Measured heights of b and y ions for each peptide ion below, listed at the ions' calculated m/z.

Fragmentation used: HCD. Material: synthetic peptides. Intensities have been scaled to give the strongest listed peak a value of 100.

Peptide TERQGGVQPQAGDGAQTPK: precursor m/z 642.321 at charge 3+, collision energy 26
231.098 2 b2
244.166 4 y2
345.213 2 y3
364.688 5 b7++
387.199 1 b3
428.717 22 b8++
477.244 5 b9++
515.257 1 b4
535.267 100 y11++
541.273 11 b10++
576.791 13 b11++
599.297 2 y12++
601.330 6 y6
605.302 1 b12++
629.300 4 b6
716.357 5 y7
728.369 21 b7
773.379 28 y8
841.398 1 b17++
844.416 28 y9
847.932 1 y17++
856.427 73 b8
972.474 4 y10
1069.527 37 y11
1081.538 1 b10

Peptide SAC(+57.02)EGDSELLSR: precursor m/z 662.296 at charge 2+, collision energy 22
159.076 5 b2
175.119 3 y1
262.151 16 y2
319.107 15 b3
375.235 9 y3
448.150 12 b4
488.319 6 y4
505.171 2 b5
583.261 100 y10++
617.362 4 y5
618.780 4 y11++
620.198 5 b6
704.394 13 y6
707.230 1 b7
819.421 7 y7
836.273 3 b8
876.442 39 y8
949.357 5 b9
1005.485 29 y9
1062.441 5 b10
1149.473 1 b11
1165.515 8 y10

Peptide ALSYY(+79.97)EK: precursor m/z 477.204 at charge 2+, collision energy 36
147.113 19 y1
185.128 34 b2
272.160 3 b3
276.155 16 y2
519.185 92 y3
682.248 33 y4
769.280 100 y5
882.365 1 y6

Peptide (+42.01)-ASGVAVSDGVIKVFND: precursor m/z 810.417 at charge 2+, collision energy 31
201.087 1 b2
248.088 27 y2
258.108 45 b3
357.177 83 b4
395.156 13 y3
428.214 100 b5
494.225 4 y4
527.282 38 b6
614.314 8 b7
622.320 31 y5
735.404 19 y6
786.363 12 b9
834.472 5 y7
885.431 10 b10
891.493 14 y8
998.515 6 b11
1006.520 9 y9
1093.552 37 y10
1192.621 15 y11
1225.679 24 b13
1263.658 19 y12
1372.747 8 b14